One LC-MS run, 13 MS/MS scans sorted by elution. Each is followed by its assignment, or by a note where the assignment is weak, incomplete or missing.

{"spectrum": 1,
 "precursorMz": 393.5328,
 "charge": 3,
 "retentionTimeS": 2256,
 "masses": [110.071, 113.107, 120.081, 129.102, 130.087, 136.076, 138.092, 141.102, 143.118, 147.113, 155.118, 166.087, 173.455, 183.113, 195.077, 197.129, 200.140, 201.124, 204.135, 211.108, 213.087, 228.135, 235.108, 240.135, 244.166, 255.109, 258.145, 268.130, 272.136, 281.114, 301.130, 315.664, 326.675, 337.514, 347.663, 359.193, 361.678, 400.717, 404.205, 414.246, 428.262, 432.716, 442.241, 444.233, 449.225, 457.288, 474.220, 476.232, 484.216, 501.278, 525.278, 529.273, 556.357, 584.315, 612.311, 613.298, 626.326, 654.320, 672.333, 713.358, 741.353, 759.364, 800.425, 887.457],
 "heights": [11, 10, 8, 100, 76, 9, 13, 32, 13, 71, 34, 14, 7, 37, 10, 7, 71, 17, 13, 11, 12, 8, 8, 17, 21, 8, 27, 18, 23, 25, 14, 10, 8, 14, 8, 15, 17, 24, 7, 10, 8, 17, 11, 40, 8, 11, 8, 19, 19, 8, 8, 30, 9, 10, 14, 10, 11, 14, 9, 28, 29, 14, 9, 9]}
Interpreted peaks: y1 147.113 | y5++ 347.663 | y6++ 404.205 | y7++ 432.716 | y8++ 476.232 | b2 228.135 | y1-H2O 129.102 | y1-NH3 130.087 | y2-H2O 258.145 | y3-CH4SO 359.193 | y4-CH4SO 474.220 | y5-CH4SO++ 315.664 | y7-CH4SO 800.425 | y7-CH4SO++ 400.717 | y8-CH4SO 887.457 | y8-CH4SO++ 444.233 | b2-NH3 211.108 | a2 200.140 | SGIR internal 414.246 | GIRD internal 442.241
Proposed sequence: NLSGIRDM[Oxidation]EK 99%
Cleavages seen: 5 of 9
Neutral mass: 1177.577 Da

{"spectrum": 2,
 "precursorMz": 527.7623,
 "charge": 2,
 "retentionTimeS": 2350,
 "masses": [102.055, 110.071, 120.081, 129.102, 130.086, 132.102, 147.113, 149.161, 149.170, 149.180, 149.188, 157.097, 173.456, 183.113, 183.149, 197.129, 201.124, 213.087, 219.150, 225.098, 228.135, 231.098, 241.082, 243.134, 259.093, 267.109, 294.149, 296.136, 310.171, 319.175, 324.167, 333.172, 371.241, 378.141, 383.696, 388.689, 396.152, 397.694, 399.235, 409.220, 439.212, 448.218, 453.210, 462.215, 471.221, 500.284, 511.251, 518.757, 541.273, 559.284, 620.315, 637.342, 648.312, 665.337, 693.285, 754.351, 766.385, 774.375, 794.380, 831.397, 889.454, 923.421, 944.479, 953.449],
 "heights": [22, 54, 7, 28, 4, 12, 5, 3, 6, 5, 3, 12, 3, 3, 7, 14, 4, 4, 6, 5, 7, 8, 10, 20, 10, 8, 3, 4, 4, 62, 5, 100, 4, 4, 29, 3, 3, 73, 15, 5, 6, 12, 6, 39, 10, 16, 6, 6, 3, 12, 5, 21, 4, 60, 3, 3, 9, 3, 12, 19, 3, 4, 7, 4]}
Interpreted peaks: y1 132.102 | b3 399.235 | b5 665.337 | b5++ 333.172 | b6 794.380 | b6++ 397.694 | b7 923.421 | b7++ 462.215 | y2-H2O 243.134 | b4-NH3 511.251 | b5-NH3 648.312 | b5-H2O++ 324.167 | b6-H2O++ 388.689 | b7-H2O++ 453.210 | a3 371.241 | a5 637.342 | a6 766.385 | prec-H2O++ 518.757 | EE-CO internal 231.098 | EE-H2O internal 241.082 | EE internal 259.093 | EH internal 267.109 | EEH-H2O internal 378.141 | EEH internal 396.152 | imm E 102.055 | imm H 110.071
Proposed sequence: RIEEHEEI 80%
Neutral mass: 1053.510 Da

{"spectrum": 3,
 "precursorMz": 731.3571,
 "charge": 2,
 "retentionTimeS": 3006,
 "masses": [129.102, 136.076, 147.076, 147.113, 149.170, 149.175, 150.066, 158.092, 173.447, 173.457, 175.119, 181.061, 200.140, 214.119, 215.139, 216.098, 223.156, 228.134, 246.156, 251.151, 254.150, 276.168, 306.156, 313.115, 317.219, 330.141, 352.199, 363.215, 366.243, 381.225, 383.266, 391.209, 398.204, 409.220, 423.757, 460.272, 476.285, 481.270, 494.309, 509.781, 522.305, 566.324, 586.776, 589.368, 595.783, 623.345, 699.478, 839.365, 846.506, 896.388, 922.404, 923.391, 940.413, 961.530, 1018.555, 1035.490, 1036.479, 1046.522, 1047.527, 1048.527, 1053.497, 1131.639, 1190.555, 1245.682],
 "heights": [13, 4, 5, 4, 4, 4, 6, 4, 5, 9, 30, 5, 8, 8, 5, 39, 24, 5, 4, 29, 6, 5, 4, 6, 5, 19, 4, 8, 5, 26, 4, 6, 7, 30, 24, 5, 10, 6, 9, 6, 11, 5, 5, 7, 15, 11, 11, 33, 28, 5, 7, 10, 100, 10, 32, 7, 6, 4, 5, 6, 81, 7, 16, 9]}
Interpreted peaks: y1 175.119 | y7 839.365 | y8 940.413 | y9 1053.497 | y10 1190.555 | y10++ 595.783 | b4 409.220 | b5 522.305 | y1-NH3 158.092 | y8-H2O 922.404 | y8-NH3 923.391 | y9-H2O 1035.490 | y9-NH3 1036.479 | y10-H2O++ 586.776 | b3-H2O 254.150 | b4-H2O 391.209 | a4 381.225 | a5 494.309 | TL internal 215.139 | LH-CO internal 223.156 | LH internal 251.151 | TLH internal 352.199 | imm Y 136.076
Proposed sequence: GTLHLTGNNSYER 90%
Cleavages seen: 5 of 12
Neutral mass: 1460.700 Da

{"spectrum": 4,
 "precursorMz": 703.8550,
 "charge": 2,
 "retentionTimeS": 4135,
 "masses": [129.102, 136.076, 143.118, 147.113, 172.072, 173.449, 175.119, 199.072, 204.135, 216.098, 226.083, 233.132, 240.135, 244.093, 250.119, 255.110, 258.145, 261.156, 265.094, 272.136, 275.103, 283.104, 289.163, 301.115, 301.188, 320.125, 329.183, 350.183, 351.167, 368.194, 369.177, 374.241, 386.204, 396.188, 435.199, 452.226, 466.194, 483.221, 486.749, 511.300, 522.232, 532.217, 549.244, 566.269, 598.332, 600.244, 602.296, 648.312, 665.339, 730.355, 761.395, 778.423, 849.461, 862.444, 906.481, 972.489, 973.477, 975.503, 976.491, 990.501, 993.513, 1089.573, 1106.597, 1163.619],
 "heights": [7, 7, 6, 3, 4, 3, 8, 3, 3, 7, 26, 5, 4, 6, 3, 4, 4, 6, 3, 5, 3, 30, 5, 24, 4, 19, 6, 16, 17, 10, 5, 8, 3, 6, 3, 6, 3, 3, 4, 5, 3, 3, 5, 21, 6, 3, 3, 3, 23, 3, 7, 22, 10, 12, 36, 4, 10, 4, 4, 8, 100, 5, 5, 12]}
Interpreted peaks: y1 175.119 | y2 289.163 | y3 452.226 | y4 566.269 | y5 665.339 | y6 778.423 | y7 849.461 | y8 906.481 | y9 993.513 | y10 1106.597 | y11 1163.619 | b2 244.093 | b3 301.115 | y2-NH3 272.136 | y3-NH3 435.199 | y4-NH3 549.244 | y5-NH3 648.312 | y6-NH3 761.395 | y9-H2O 975.503 | y9-NH3 976.491 | y10-NH3 1089.573 | b2-H2O 226.083 | b3-H2O 283.104 | b4-H2O 396.188 | b5-H2O 483.221 | a2 216.098 | NG internal 172.072 | GIS-H2O internal 240.135 | GIS internal 258.145 | ISGA internal 329.183 | imm Y 136.076
Proposed sequence: ENGISGALVNYNR 99%
Cleavages seen: 11 of 12
Neutral mass: 1405.695 Da

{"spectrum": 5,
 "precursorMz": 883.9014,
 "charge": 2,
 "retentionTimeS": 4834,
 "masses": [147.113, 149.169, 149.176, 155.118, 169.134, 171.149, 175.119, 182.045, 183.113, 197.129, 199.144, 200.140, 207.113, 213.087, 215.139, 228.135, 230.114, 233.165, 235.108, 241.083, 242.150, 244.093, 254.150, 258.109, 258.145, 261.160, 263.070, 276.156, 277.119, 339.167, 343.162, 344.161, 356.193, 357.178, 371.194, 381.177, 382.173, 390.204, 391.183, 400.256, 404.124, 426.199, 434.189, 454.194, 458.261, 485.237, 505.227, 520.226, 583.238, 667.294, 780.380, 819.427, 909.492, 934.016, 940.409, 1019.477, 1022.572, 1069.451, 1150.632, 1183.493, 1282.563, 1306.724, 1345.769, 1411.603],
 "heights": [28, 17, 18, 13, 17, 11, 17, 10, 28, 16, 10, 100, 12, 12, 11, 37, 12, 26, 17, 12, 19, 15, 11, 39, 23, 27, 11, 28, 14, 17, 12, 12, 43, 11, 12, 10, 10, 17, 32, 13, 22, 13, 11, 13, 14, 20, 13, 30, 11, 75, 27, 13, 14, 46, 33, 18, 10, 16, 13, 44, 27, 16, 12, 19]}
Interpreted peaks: y1 147.113 | y2 276.156 | y3 391.183 | y4 520.226 | y5 667.294 | y6 780.380 | y7 940.409 | y8 1069.451 | y9 1183.493 | y10 1282.563 | y11 1411.603 | b2 228.135 | b3 356.193 | b4 485.237 | y2-H2O 258.145 | b3-NH3 339.167 | a2 200.140 | QE-CO internal 230.114 | IF-CO internal 233.165 | LQ internal 242.150 | NE internal 244.093 | QE internal 258.109 | IF internal 261.160 | FE internal 277.119 | EVN internal 343.162 | QEV internal 357.178 | LQE internal 371.194 | IFE internal 390.204 | NEC[Carbamidomethyl] internal 404.124 | IFED internal 505.227
Proposed sequence: NLQEVNEC[Carbamidomethyl]IFEDEK 99%
Cleavages seen: 12 of 13
Neutral mass: 1765.788 Da

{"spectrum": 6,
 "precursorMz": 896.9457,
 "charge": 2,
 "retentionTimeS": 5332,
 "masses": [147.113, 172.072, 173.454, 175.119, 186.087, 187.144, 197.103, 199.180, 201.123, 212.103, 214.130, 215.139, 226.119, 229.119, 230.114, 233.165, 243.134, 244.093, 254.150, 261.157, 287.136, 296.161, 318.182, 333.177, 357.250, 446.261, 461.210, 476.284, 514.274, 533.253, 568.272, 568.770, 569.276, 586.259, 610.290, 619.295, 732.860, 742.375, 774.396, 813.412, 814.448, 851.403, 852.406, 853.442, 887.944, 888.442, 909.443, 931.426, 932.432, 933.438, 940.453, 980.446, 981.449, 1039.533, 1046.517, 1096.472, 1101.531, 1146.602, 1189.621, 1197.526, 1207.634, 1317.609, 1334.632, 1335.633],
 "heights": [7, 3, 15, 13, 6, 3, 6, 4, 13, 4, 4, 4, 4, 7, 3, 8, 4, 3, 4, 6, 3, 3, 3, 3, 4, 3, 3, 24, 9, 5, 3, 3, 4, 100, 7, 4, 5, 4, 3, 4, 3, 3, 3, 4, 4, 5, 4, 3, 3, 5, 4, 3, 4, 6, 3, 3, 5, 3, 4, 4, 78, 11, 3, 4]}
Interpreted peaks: y1 175.119 | y4 476.284 | y7 853.442 | y11 1207.634 | b2 214.130 | b6 586.259 | b10 940.453 | b13 1317.609 | y11-H2O 1189.621 | b2-NH3 197.103 | prec-H2O++ 887.944 | TL-CO internal 187.144 | LS internal 201.123 | TL internal 215.139 | GAD internal 244.093 | prec-H2O++ M+1 888.442
Proposed sequence: GREGADPASVVYDTLSR 90%
Cleavages seen: 5 of 16
Neutral mass: 1791.877 Da

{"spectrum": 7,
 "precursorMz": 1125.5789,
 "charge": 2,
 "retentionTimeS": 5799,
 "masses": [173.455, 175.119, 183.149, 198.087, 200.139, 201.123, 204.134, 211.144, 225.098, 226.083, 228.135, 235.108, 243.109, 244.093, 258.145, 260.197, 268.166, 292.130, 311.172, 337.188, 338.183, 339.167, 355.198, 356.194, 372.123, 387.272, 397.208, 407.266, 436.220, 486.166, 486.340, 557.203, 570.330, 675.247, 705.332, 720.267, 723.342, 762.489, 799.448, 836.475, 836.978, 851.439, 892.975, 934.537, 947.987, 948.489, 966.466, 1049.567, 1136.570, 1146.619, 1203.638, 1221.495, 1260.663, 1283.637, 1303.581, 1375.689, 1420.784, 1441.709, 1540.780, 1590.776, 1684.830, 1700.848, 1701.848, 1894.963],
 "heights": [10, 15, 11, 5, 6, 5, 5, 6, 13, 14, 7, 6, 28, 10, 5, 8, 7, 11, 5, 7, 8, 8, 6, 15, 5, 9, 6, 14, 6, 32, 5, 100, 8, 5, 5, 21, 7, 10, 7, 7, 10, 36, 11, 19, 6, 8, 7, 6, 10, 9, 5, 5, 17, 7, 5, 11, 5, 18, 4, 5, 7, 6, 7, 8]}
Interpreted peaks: y7 851.439 | y8 966.466 | y10 1136.570 | y11 1283.637 | y13 1441.709 | y14 1540.780 | y16 1684.830 | y18 1894.963 | y18++ 947.987 | b2 243.109 | b3 356.194 | b2-H2O 225.098 | b2-NH3 226.083 | b3-H2O 338.183 | b3-NH3 339.167 | b4-NH3 436.220 | LGS internal 258.145 | PLG internal 268.166 | PLGS internal 355.198 | y18++ M+1 948.489
Proposed sequence: QNLPLGSVGTFGIDGTFRQDK 90%
Cleavages seen: 9 of 20
Neutral mass: 2249.143 Da

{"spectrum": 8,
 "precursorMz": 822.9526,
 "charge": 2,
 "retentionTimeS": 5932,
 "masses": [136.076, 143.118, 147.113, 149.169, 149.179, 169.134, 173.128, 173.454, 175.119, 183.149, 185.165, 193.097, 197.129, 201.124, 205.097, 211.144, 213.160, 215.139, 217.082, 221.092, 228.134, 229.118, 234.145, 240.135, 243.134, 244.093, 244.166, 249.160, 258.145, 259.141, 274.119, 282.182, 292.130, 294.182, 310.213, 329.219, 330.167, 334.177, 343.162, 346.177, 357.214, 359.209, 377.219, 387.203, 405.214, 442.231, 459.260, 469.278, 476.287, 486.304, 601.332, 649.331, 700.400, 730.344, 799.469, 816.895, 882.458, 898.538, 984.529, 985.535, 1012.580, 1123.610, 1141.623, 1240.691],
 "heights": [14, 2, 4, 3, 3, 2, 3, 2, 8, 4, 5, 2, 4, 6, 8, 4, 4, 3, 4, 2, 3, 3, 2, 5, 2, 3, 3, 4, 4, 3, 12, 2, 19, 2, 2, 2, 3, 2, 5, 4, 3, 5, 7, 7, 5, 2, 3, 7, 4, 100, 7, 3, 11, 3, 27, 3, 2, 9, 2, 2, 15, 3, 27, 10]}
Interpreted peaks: y1 175.119 | y4 486.304 | y5 601.332 | y6 700.400 | y7 799.469 | y8 898.538 | y9 1012.580 | y10 1141.623 | y11 1240.691 | b2 205.097 | b3 292.130 | b4 405.214 | y2-NH3 259.141 | y4-NH3 469.278 | y10-H2O 1123.610 | b3-H2O 274.119 | b4-H2O 387.203 | b7-NH3 730.344 | a4 377.219 | SL-CO internal 173.128 | PI-CO internal 183.149 | LV-CO internal 185.165 | IT-H2O internal 197.129 | SL internal 201.124 | PI internal 211.144 | LV internal 213.160 | IT internal 215.139 | VE internal 229.118 | GSL-H2O internal 240.135 | EN internal 244.093 | GSL internal 258.145 | VEN internal 343.162 | GSLV internal 357.214 | VENV internal 442.231
Proposed sequence: FGSLVENVVVDPITR 99%
Cleavages seen: 11 of 14
Neutral mass: 1643.891 Da

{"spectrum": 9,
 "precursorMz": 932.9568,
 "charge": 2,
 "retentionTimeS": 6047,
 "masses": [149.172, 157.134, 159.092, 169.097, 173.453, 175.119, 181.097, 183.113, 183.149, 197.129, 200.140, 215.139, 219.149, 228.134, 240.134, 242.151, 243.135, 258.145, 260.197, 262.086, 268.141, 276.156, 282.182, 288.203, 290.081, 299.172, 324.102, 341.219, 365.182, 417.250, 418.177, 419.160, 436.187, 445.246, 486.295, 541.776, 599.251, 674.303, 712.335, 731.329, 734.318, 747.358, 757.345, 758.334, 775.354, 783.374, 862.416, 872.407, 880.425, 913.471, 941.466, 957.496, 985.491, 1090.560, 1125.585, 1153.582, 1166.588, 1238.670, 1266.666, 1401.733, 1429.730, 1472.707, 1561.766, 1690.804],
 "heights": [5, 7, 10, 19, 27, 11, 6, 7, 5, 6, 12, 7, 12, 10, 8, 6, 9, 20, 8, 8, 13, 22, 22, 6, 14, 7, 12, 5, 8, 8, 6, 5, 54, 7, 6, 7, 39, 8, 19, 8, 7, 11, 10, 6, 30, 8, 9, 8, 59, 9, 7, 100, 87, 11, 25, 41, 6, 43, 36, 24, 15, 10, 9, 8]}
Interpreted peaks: y2 276.156 | y3 436.187 | y4 599.251 | y5 712.335 | y6 783.374 | y7 880.425 | y9 1090.560 | b2 268.141 | b5 674.303 | b6 775.354 | b7 872.407 | b8 985.491 | b9++ 541.776 | b10 1153.582 | b11 1266.666 | b12 1429.730 | y2-H2O 258.145 | y3-H2O 418.177 | y3-NH3 419.160 | y7-H2O 862.416 | b6-H2O 757.345 | b6-NH3 758.334 | a6 747.358 | a8 957.496 | a10 1125.585 | a11 1238.670 | a12 1401.733 | PA internal 169.097 | C[Carbamidomethyl]E-CO internal 262.086 | IPA internal 282.182 | C[Carbamidomethyl]E internal 290.081 | YC[Carbamidomethyl] internal 324.102 | PALY internal 445.246 | PALYC[Carbamidomethyl]E internal 734.318 | imm W 159.092
Proposed sequence: [Gln->pyro-Glu]-QRYWGTPIPALYC[Carbamidomethyl]EK 99%
Cleavages seen: 10 of 14
Neutral mass: 1863.899 Da

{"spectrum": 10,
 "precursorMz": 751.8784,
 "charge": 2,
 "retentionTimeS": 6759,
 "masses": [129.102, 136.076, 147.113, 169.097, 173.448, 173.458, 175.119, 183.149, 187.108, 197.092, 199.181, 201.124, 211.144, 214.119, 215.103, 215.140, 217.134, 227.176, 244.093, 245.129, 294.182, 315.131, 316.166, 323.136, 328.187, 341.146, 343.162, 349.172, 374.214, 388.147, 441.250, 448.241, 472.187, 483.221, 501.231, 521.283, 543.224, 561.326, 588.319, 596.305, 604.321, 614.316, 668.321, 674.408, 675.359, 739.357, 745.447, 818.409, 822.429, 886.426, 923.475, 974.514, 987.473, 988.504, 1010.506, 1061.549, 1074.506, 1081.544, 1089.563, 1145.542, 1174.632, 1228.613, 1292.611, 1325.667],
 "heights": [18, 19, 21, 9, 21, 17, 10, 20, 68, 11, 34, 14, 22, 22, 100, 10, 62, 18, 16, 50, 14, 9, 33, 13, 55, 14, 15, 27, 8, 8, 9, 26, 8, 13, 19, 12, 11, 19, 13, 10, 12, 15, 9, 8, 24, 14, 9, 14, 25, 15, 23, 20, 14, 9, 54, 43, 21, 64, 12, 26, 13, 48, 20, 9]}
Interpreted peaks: y1 175.119 | y4 374.214 | y5 521.283 | y6 668.321 | y7 739.357 | y8 886.426 | y9 987.473 | y10 1074.506 | y11 1145.542 | y12 1292.611 | b2 211.144 | y6-CH4SO 604.321 | y7-CH4SO 675.359 | y8-CH4SO 822.429 | y9-CH4SO 923.475 | y10-CH4SO 1010.506 | y11-CH4SO 1081.544 | y12-CH4SO 1228.613 | y13-CH4SO 1325.667 | a2 183.149
Proposed sequence: IPFASTFAM[Oxidation]FAAGR 90%
Cleavages seen: 10 of 13
Neutral mass: 1501.742 Da

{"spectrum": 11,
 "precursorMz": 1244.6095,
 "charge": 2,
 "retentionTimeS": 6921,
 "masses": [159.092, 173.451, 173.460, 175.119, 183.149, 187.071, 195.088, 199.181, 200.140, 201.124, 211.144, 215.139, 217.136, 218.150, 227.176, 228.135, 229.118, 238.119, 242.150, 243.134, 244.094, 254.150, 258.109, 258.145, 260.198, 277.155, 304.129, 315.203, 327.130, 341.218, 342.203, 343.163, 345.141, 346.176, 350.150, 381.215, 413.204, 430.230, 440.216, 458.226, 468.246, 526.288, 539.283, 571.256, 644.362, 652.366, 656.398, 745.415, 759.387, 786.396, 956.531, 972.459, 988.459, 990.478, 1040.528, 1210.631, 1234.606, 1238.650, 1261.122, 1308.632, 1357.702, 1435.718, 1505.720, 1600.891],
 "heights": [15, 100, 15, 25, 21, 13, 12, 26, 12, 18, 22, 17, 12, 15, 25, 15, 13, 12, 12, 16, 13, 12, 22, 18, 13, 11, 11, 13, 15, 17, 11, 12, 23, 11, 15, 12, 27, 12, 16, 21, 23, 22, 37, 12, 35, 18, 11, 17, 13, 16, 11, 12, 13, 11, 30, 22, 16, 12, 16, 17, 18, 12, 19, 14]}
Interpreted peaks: y2 218.150 | y3 381.215 | y4 468.246 | y5 539.283 | y6 652.366 | y10 1040.528 | y12 1210.631 | y13 1357.702 | b2 201.124 | b3 258.145 | b5 458.226 | y2-H2O 200.140 | b5-H2O 440.216 | a5 430.230 | GEA internal 258.109 | SGEA internal 345.141
Proposed sequence: LSGEALMGDQEFGISSDVIASYAK 90%
Cleavages seen: 11 of 23
Neutral mass: 2487.204 Da

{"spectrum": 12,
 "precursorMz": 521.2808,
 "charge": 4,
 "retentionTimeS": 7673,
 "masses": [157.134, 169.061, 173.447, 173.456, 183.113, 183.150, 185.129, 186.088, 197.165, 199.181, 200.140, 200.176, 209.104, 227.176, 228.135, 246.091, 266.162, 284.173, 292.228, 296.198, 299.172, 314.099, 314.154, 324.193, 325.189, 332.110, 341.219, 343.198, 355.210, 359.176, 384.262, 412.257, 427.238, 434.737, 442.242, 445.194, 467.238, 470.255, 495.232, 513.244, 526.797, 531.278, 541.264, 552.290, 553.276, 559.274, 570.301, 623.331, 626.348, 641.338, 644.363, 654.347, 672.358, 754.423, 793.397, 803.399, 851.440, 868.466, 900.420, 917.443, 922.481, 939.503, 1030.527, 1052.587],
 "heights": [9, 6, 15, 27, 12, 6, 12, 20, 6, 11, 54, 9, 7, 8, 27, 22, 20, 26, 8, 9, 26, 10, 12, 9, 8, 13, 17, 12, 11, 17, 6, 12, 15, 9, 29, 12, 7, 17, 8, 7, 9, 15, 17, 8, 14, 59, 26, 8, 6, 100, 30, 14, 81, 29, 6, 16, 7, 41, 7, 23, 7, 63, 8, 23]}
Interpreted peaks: y2 284.173 | y3 355.210 | y4 442.242 | y5 570.301 | y6 641.338 | y7 754.423 | y8 868.466 | y8++ 434.737 | y9 939.503 | y9++ 470.255 | y10 1052.587 | y10++ 526.797 | b3 343.198 | b5 559.274 | b6 672.358 | b7 803.399 | b8 917.443 | b9 1030.527 | y2-H2O 266.162 | y5-H2O 552.290 | y5-NH3 553.276 | y6-H2O 623.331 | y8-NH3 851.440 | y9-NH3 922.481 | b3-H2O 325.189 | b5-H2O 541.264 | b6-H2O 654.347 | b8-NH3 900.420 | a2 200.176 | a5 531.278 | a6 644.363 | LA-CO internal 157.134 | LA internal 185.129 | AN internal 186.088 | LL-CO internal 199.181 | NL-CO internal 200.140 | AH internal 209.104 | LL internal 227.176 | NL internal 228.135 | MN internal 246.091 | LAN internal 299.172 | DSE-H2O internal 314.099 | DSE internal 332.110 | NLL internal 341.219 | IMN internal 359.176 | NLLA internal 412.257 | DSEI internal 445.194
Proposed sequence: KVDSEIMNLLANIAQSAHK 99%
Cleavages seen: 14 of 18
Neutral mass: 2081.094 Da

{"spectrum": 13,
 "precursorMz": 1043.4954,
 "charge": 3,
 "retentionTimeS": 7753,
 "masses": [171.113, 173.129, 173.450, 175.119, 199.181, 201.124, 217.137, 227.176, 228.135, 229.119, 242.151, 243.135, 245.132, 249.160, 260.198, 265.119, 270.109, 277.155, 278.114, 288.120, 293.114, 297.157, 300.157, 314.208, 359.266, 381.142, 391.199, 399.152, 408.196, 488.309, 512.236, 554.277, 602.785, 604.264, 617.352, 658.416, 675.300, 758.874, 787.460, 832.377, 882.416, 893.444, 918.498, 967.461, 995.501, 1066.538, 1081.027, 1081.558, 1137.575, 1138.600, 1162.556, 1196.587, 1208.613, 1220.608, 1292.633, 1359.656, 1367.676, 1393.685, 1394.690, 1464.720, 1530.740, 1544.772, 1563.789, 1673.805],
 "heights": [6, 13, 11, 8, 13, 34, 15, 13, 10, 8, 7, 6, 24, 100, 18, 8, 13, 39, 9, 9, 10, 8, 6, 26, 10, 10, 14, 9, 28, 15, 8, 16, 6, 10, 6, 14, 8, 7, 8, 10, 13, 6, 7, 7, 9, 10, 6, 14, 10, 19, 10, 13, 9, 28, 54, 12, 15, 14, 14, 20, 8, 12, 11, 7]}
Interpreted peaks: y2 260.198 | y3 359.266 | y4 488.309 | y6 658.416 | y7 787.460 | y8 918.498 | y9 1081.558 | y11 1359.656 | y13 1544.772 | y14 1673.805 | b2 277.155 | b10 1196.587 | b6-H2O 675.300 | a2 249.160 | EGT-H2O internal 270.109 | EGT internal 288.120 | EGI internal 300.157 | LYN internal 391.199
Proposed sequence: LYEGTELYNLMQEGKYDYMEGIEVLK 90%
Cleavages seen: 12 of 25
Neutral mass: 3127.464 Da
Probable co-eluting peptide: MLYIVATPIGNLEDMTFR [z=2] - y1 175.119 | b2 245.132 | b3 408.196 | y4 554.277 | y11 1292.633 | y12 1393.685 | y13 1464.720 | y14 1563.789

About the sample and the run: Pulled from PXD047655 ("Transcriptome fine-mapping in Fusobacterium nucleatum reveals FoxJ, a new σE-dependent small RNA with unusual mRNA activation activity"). The biological source of the sample is Fusobacterium nucleatum subsp. nucleatum ATCC 23726. Digested with trypsin. The instrument in this experiment was Orbitrap Fusion; ions were fragmented by HCD.